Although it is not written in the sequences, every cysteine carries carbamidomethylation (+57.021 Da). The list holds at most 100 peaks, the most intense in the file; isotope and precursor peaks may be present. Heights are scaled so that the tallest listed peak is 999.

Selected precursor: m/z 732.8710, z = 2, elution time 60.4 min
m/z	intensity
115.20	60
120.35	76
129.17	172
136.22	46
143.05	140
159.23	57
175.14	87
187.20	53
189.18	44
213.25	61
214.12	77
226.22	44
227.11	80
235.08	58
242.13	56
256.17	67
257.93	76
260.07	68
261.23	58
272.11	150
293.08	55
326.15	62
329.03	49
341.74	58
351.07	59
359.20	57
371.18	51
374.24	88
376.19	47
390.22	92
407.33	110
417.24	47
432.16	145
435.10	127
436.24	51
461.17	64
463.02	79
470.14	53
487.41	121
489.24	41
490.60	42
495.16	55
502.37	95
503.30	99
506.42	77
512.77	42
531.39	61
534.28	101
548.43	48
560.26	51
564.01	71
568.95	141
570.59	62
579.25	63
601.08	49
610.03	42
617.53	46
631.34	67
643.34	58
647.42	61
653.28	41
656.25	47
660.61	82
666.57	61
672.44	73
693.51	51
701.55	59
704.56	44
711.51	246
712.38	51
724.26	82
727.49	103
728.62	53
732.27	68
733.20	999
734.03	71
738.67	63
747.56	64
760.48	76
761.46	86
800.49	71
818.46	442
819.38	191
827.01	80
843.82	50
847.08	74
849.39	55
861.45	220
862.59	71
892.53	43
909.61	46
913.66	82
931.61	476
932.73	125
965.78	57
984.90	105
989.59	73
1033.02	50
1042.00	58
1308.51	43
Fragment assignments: y1 +R at 175.14 | y4 +AGE at 432.16 | y7 +TLD at 761.46 | y8 +G at 818.46 | y9 +L at 931.61 | b2 +AA at 143.05 | b3 +E at 272.11 | b4 +Y at 435.10 | b5 +V at 534.28 | b6 +L at 647.42 | b7 +G at 704.56 | y6-17 at 643.34 | b4-18 at 417.24 | a2 at 115.20 | immonium Y at 136.22 | b4 13C at 436.24 | y8 13C at 819.38 | y9 13C at 932.73
Best candidate: AAEYVLGTLDAGER
How sure: 99%
Competing matches: none in contention
PTMs: none | Chemical formula: C63H101N17O23 | Theoretical neutral mass: 1463.7256 Da | Error: +1.2 ppm | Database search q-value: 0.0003 | Residues whose order the peaks leave open: T8-D10, A11-E13

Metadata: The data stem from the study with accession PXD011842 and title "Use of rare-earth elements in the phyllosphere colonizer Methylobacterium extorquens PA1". Species of origin: Methylorubrum extorquens PA1. The protein sample was treated with trypsin for digestion. Spectra were acquired by HCD fragmentation; the instrument was Orbitrap Fusion. Fragments were measured at unit resolution, so match them within 0.5 m/z.